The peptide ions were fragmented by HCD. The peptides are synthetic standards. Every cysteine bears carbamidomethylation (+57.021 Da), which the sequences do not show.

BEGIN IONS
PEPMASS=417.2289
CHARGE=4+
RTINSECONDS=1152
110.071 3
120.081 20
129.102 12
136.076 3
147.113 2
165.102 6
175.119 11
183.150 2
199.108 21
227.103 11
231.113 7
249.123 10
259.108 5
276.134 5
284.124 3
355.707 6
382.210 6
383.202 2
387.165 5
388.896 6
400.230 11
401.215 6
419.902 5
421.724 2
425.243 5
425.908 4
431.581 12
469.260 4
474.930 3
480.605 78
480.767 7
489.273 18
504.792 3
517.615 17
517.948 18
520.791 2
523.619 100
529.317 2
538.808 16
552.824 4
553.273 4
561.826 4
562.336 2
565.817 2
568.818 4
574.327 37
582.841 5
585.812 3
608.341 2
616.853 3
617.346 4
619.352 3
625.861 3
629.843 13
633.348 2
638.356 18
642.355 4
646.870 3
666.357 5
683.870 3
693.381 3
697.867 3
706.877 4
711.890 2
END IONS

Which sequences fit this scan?
* PEFQAVQRGPRPGAR 0.99

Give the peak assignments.
ion	m/z
F immonium	120.081
y_1	175.119
a_2	199.108
b_2	227.103
int. FQ	276.134
y_7(2+)	355.707
y_4-17	383.202
y_11(3+)	388.896
y_4	400.230
y_8-17(2+)	425.243
y_12(3+)	431.581
y_13(3+)	480.605
y_9-17(2+)	489.273
y_14(3+)	523.619
y_10-17(2+)	538.808
y_11-17(2+)	574.327
y_11(2+)	582.841
y_12-17(2+)	638.356
y_12(2+)	646.870
y_7-17	693.381
y_13-17(2+)	711.890

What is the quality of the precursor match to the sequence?
Compared with the calculated m/z (417.2288), the error amounts to +0.3 ppm.

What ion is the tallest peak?
Ion: y_14(3+). m/z: 523.619. Corresponds to the last 14 residues (EFQAVQRGPRPGAR), charge 3+.

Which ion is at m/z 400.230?
Identity of m/z 400.230: y_4 - the last 4 residues (PGAR), charge 1+.

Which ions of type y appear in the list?
y1, y4, y7, y11, y12, y13 and y14.